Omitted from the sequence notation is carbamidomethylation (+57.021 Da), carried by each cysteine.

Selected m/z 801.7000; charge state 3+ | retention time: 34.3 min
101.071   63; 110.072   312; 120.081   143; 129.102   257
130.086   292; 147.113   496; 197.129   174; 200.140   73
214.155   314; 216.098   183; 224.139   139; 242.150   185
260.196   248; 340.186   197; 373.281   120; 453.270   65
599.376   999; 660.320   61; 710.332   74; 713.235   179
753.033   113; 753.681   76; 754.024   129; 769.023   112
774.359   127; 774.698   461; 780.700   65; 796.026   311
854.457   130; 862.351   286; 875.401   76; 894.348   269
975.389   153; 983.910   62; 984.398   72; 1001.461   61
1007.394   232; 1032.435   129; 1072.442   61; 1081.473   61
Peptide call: QLNSFHSVM[+15.9949]CQHGM[+15.9949]DPELIK [90%]
Modifications: oxidation on M9 and oxidation on M14
Chemical formula: C101H159N29O33S3
Mass error: -1.5 ppm
Share of listed intensity explained: 64%
Backbone bonds with an ion: 5 of 19
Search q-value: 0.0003
Source protein: Unconventional myosin-Va (Myo5a, Q99104)
Protein's organism: Mus musculus
Observed mass: 2402.078 Da
Residues the ladder does not order: Q1-L2, N3-D15, P16-E17
Annotation: a1 at 101.07; imm H at 110.07; imm F at 120.08; y1-H2O at 129.10; y1-NH3 at 130.09; y1 at 147.11; a2 at 214.16; b2-H2O at 224.14; b2 at 242.15; y2 at 260.20; int(PEL) at 340.19; y3 at 373.28; int(PELI) at 453.27; y5 at 599.38; precursor-NH3+++ at 796.03; y8-CH4SO at 854.46; b15-NH3++ at 894.35; b17-NH3++ at 1007.39; y18++ at 1081.47

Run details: The biological material was derived from Mus musculus. Recorded for this sample: material: brain lysate; extract: RNA pulldown eluate (biotin elution). The enzyme used for digestion was trypsin. The mass spectrometer was Q Exactive HF.